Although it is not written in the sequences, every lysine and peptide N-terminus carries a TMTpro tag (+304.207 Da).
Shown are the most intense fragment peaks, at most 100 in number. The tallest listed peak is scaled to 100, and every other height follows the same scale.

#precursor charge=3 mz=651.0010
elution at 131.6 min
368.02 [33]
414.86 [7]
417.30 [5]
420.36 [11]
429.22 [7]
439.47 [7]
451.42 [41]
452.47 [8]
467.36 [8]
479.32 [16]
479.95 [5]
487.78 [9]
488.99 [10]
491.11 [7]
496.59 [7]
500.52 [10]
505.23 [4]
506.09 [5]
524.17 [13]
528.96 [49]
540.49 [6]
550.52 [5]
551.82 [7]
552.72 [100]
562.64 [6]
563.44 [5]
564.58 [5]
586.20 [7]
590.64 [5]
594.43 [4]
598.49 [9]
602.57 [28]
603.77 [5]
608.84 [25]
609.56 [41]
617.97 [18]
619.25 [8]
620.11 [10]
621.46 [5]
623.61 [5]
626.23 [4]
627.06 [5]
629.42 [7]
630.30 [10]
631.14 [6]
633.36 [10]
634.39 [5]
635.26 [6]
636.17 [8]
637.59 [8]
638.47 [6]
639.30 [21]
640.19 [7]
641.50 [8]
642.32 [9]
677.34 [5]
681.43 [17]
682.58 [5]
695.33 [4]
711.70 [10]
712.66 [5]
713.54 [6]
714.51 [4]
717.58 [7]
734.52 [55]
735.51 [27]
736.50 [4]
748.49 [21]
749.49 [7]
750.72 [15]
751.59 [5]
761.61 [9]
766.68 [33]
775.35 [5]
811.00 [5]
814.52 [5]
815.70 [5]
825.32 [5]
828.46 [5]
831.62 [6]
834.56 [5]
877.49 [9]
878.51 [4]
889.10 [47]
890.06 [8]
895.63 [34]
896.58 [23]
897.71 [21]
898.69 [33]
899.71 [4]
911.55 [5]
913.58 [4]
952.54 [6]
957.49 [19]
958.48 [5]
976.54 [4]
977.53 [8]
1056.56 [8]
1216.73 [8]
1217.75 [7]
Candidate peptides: {"DNFFEVFTPVFER": "99%"}
PTMs: only the fixed ones; Chemical formula: C87[13C]7H132N18[15N]2O25; Monoisotopic mass: 1949.9848 Da; Precursor error: -1.9 ppm; Share of listed intensity explained: 32%; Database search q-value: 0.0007; Neutral mass: 1949.981 Da; Residues the ladder does not order: N2-F3, T8-V10, F11-E12
Explained peaks: 451.42 y3, 748.49 y6, 895.63 y7, 766.68 y12^2, 420.36 b1, 681.43 b3, 828.46 b4, 957.49 b5, 479.32 b5^2, 1056.56 b6, 528.96 b6^2, 602.57 b7^2, 889.10 b12^2, 629.42 y5-18, 488.99 y8-18^2, 452.47 y3 13C, 682.58 b3 13C, 749.49 y6 13C, 896.58 y7 13C, 958.48 b5 13C

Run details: This one is from Homo sapiens. Experimental condition: strain: HEK293T; material: cultured cells; extract: AHA-labelled newly synthesized proteins, streptavidin enrichment. Protein cleavage by trypsin. Instrument = Orbitrap Fusion Lumos; fragmentation = CID. Fragment tolerance: 0.5 m/z.